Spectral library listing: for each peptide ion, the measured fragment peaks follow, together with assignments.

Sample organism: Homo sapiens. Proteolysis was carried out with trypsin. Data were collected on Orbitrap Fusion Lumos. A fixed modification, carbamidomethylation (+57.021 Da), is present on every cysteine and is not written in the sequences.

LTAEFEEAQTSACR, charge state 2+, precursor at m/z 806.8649
> 136.077 13
> 175.118 23 = y1
> 187.143 30 = a2
> 197.127 37 = b2-H2O
> 198.442 11
> 222.627 11
> 240.990 13
> 268.164 54 = b3-H2O
> 277.118 20 = internal EF
> 309.118 19
> 327.128 15
> 344.153 15
> 374.200 15
> 493.219 17 = y4
> 594.266 41 = y5
> 659.314 14
> 722.322 30 = y6
> 743.435 15
> 789.391 22
> 793.355 100 = y7
> 922.401 66 = y8
> 923.392 20
> 1051.445 84 = y9
> 1055.438 29
> 1170.466 39
> 1198.510 97 = y10
> 1199.532 23
> 1269.541 30
> 1327.573 16
> 1398.607 32 = y12
Probability correct: 99%

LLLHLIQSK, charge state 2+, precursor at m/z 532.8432
> 104.052 7
> 110.071 27 = immonium H
> 120.080 25
> 129.102 52 = y1-H2O
> 130.086 12 = y1-NH3
> 136.075 44
> 141.065 5
> 147.112 26 = y1
> 157.133 10
> 158.092 9
> 159.077 5
> 159.091 12
> 169.097 5
> 169.133 6
> 170.092 22
> 173.128 9
> 175.118 36
> 178.191 17
> 181.096 5
> 185.092 5
> 199.107 5
> 199.180 29 = a2
> 201.123 9
> 218.095 13
> 218.149 7
> 227.175 19 = b2
> 229.064 13
> 234.145 11 = y2
> 246.090 28
> 251.149 14
> 265.117 9
> 287.147 6
> 288.203 10
> 330.109 6
> 347.136 8
> 362.205 6 = y3
> 363.217 18 = y6 2+
> 400.725 8
> 418.245 7
> 419.761 19 = y7 2+
> 433.217 14
> 460.301 5
> 475.285 14 = y4
> 476.299 11 = y8 2+
> 477.317 8 = b4
> 515.267 8
> 517.312 6
> 586.365 7
> 588.372 11 = y5
> 620.345 5
> 648.348 9
> 716.407 45
> 717.410 100
> 725.427 23 = y6
> 772.463 15
> 773.444 6
> 774.431 10
> 777.416 5
> 817.453 10
> 818.455 45
> 838.514 21 = y7
> 843.408 5
> 865.423 8
> 879.467 7
Probability correct: 99%

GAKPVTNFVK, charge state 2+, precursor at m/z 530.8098
> 110.071 5
> 120.080 12 = immonium F
> 129.102 100 = y1-H2O
> 130.086 4 = y1-NH3
> 147.112 12 = y1
> 157.133 2
> 166.060 5
> 169.133 3
> 175.118 14
> 178.215 6
> 200.139 5
> 209.138 3
> 220.107 3
> 231.060 2
> 237.134 9
> 239.150 4 = b3-H2O
> 246.181 3 = y2
> 249.098 4
> 257.161 2 = b3
> 260.197 5
> 304.161 4
> 331.197 4
> 354.213 3 = b4
> 363.166 3 = internal TNF
> 384.208 2
> 393.248 3 = y3
> 402.732 7 = y7 2+
> 412.220 2 = internal PVTN
> 416.215 7
> 444.222 4
> 453.912 10
> 454.247 8
> 454.582 3
> 458.269 3 = y8-NH3 2+
> 466.782 9 = y8 2+
> 481.239 5
> 492.252 7
> 492.589 3
> 514.293 3
> 522.263 3
> 524.595 2
> 528.270 3
> 541.277 3
> 541.773 6
> 542.268 4
> 559.288 10 = internal PVTNF
> 572.291 4
> 598.317 4
> 608.338 8 = y5
> 617.328 2
> 631.352 3
> 658.353 8 = internal PVTNFV
> 660.334 2
> 661.349 2
> 668.372 5 = b7
> 677.345 3
> 707.407 3 = y6
> 708.338 5
> 772.861 5
> 786.445 3 = y7-H2O
> 787.437 5 = y7-NH3
> 804.460 92 = y7
> 815.451 4
> 824.413 13
Probability correct: 99%